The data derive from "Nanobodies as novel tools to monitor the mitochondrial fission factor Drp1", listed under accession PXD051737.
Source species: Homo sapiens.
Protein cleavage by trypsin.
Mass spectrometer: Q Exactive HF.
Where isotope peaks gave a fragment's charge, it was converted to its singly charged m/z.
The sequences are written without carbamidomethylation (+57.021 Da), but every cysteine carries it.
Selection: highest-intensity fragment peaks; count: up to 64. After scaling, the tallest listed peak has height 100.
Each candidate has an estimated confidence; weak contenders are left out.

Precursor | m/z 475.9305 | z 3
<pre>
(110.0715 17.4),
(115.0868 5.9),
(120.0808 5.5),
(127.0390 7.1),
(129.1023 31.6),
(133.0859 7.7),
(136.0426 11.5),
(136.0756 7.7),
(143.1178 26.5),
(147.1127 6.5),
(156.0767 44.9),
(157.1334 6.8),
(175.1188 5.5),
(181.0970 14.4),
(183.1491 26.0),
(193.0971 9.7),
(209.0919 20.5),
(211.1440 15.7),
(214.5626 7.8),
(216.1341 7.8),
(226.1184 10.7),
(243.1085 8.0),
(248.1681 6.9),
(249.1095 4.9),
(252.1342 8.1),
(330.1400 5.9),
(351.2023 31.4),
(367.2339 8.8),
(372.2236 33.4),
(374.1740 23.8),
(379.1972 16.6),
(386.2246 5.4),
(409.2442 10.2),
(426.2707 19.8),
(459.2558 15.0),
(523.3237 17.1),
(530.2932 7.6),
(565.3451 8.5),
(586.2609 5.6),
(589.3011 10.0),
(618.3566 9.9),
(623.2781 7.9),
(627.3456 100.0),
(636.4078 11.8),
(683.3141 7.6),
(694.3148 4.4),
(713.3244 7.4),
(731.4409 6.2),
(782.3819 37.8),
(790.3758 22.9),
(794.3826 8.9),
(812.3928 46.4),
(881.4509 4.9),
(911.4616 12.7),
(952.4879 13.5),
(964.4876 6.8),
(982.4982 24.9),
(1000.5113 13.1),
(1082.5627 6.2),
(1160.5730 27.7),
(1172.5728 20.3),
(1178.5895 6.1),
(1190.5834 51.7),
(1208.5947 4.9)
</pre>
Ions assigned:
- 147.11: y1
- 372.22: y3
- 459.26: y4
- 530.29: y5
- 627.35: y6
- 790.38: y7
- 1000.51: y9
- 216.13: b2
- 426.27: b4
- 523.32: b5
- 636.41: b6
- 129.10: y1-H2O
- 982.50: y9-H2O
- 409.24: b4-NH3
- 374.17: PIM(+31.99) internal
Proposed sequence: SKPIPIM(+31.99)PASPQK
Posterior probability: 90%
Chemical formula: C63H108N16O19S | Calculated monoisotopic mass: 1424.7697 Da | Intensity explained: 34% | Backbone bonds with an ion: 9 of 12 | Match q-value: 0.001 | Observed mass: 1424.770 Da